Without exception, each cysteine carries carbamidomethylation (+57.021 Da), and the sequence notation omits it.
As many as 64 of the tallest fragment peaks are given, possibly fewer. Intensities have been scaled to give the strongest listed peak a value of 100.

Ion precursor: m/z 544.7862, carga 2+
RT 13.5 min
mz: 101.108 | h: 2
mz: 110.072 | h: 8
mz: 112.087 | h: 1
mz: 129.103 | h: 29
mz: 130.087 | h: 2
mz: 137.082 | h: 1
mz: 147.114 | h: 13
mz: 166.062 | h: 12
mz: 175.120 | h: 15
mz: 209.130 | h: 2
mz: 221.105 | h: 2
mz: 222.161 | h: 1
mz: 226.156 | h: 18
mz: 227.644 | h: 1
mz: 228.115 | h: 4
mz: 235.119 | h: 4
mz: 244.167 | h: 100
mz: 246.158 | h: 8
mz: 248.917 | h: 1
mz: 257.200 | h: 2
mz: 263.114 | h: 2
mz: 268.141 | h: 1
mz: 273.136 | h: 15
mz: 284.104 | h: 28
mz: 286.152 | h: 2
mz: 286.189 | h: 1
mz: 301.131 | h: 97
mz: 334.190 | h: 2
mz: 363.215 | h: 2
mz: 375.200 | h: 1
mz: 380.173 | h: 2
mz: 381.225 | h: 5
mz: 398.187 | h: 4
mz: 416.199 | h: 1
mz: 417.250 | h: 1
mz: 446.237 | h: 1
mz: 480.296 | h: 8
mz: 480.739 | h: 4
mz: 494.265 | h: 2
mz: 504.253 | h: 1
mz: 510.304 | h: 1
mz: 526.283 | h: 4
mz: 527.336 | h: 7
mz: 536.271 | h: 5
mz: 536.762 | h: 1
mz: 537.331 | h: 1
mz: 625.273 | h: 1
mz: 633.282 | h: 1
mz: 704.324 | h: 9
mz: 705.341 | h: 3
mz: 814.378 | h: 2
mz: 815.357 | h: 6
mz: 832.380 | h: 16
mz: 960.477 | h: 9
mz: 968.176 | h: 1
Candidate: KKQAEEEAR
Confidence in the match: 90%
Could also be: nothing close
Elemental formula: C44H77N15O17 | Theoretical neutral mass: 1087.5622 Da | Precursor error: -4.0 ppm | Explained intensity: 17% | Observed mass: 1087.558 Da | Order not shown by the fragments: none
Interpreted peaks: 101.11: a1+; 112.09: imm R-NH3; 175.12: y1+; 246.16: y2+; 257.20: b2+; 375.20: y3+; 480.74: y8++; 536.27: prec-NH3++; 633.28: y5+; 704.32: y6+; 814.38: y7-H2O+; 815.36: y7-NH3+; 832.38: y7+; 960.48: y8+

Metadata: Taxon: Homo sapiens. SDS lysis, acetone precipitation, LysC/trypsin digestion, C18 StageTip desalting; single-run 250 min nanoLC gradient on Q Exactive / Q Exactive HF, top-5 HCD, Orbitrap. Sample conditions: material: cell line; strain: IOSE397. The proteins underwent trypsin digestion. Which fragmentation method? HCD.